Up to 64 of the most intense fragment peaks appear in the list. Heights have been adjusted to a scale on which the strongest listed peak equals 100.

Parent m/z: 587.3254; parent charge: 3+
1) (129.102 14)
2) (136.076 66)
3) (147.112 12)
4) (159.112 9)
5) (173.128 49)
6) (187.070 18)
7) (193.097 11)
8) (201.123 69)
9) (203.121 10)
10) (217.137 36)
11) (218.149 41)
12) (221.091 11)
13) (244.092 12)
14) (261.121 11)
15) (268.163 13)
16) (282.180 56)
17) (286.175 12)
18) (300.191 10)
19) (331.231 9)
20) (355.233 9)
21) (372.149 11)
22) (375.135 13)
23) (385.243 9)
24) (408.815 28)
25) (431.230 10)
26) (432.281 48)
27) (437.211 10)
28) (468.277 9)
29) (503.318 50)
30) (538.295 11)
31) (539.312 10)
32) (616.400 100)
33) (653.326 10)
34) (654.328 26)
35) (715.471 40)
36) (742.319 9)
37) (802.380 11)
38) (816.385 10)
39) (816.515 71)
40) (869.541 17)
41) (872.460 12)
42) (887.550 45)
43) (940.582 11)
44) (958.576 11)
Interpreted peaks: 147.112 is y1, 218.149 is y2, 331.231 is y3, 432.281 is y4, 503.318 is y5, 616.400 is y6, 715.471 is y7, 816.515 is y8, 887.550 is y9, 958.576 is y10, 201.123 is b2, 300.191 is b3, 431.230 is b4, 802.380 is b8, 129.102 is y1-H2O, 869.541 is y9-H2O, 940.582 is y10-H2O, 282.180 is b3-H2O, 173.128 is a2, 187.070 is internal-GE, 244.092 is internal-GGE, 268.163 is internal-LAT-H2O, 286.175 is internal-LAT, 372.149 is internal-GGEQ, 375.135 is internal-MGGE, 385.243 is internal-ATVL
Proposed sequence: ISVMGGEQAATVLATIAK
P(correct): 0.99
Not ruled out: nothing close
PTMs: none; Molecular formula: C76H134N20O25S; Calculated monoisotopic mass: 1758.9550 Da; Share of listed intensity explained: 72%

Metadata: Species: Xenopus laevis. The proteins had been digested by trypsin. The spectra were recorded on Q Exactive Plus.